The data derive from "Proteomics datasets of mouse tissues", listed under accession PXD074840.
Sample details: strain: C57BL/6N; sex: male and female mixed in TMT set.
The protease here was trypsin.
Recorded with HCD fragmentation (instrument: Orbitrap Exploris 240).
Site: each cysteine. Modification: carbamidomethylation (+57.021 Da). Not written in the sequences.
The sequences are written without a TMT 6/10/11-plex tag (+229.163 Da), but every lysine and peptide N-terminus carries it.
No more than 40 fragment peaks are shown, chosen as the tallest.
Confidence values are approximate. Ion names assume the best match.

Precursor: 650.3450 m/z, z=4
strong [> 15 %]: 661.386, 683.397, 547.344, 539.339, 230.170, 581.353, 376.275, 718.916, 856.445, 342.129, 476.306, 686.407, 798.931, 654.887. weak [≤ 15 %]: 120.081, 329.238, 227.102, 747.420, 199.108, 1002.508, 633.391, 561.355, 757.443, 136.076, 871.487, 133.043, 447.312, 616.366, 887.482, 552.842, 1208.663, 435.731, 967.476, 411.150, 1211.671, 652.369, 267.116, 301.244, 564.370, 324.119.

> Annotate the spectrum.
376.275 [y1 +K] | 447.312 [y2 +A] | 561.355 [y3 +N] | 747.420 [y5 +GE] | 552.842 [y6^2 +K] | 581.353 [y7^2 +G] | 654.887 [y8^2 +F] | 683.397 [y9^2 +G] | 718.916 [y10^2 +A] | 798.931 [y11^2 +C] | 856.445 [y12^2 +D] | 329.238 [b1 +V] | 476.306 [b2 +F] | 547.344 [b3 +A] | 661.386 [b4 +N] | 887.482 [b6 +PE] | 1002.508 [b7 +D] | 301.244 [a1] | 633.391 [a4] | 199.108 [internal PE-28] | 227.102 [internal PE] | 324.119 [internal PED-18] | 342.129 [internal PED] | 120.081 [F immonium] | 133.043 [C(cam) immonium] | 230.170 [intact tag]

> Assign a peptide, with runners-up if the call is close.
VFANPEDCAGFGKGENAK (firm, 99%)

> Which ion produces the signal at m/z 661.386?
You are looking at b4 at m/z 661.386, which corresponds to the first 4 residues (VFAN), charge 1+.